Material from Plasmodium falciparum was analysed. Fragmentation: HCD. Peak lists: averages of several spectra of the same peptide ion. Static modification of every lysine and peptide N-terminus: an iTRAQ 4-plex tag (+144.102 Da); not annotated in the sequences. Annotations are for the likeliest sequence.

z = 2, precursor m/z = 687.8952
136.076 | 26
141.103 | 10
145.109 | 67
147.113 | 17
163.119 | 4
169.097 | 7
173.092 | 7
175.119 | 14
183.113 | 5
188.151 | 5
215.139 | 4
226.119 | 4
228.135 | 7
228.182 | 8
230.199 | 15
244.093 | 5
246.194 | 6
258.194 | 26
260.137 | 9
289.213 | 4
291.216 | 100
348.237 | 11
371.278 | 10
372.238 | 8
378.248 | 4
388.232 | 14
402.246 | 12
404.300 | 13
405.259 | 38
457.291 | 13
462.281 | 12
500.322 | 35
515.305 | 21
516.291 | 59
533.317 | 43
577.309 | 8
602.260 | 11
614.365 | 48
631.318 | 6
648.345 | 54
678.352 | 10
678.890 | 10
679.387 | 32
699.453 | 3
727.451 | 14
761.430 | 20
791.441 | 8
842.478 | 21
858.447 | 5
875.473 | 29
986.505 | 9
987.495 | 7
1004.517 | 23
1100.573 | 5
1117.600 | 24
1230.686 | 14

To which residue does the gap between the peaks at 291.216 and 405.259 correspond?
They sit 114.043 apart, and that matches asparagine (N) (residue mass 114.043).

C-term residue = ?
Lysine, symbol K.

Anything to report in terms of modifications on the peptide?
No, none to report.

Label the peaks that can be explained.
  291.216 y1 +K
  405.259 y2 +N
  533.317 y3 +Q
  648.345 y4 +D
  761.430 y5 +I
  875.473 y6 +N
  1004.517 y7 +E
  1117.600 y8 +I
  258.194 b1 +I
  371.278 b2 +I
  500.322 b3 +E
  614.365 b4 +N
  727.451 b5 +I
  842.478 b6 +D
  388.232 y2-NH3
  515.305 y3-H2O
  516.291 y3-NH3
  631.318 y4-NH3
  858.447 y6-NH3
  986.505 y7-H2O
  987.495 y7-NH3
  1100.573 y8-NH3
  230.199 a1
  699.453 a5
  678.890 precursor-H2O++
  679.387 precursor-NH3++
  228.135 NI internal
  244.093 EN internal
  145.109 cleaved tag

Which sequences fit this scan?
IIENIDQNK [99%]

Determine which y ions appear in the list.
y1, y2, y3, y4, y5, y6, y7 and y8.

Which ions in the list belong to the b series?
b1, b2, b3, b4, b5 and b6.

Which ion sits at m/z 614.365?
The ion b4 accounts for m/z 614.365: the first 4 residues (IIEN), charge 1+.

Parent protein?
Flap endonuclease 1 (FEN1, Q7K734), residues 272 to 280.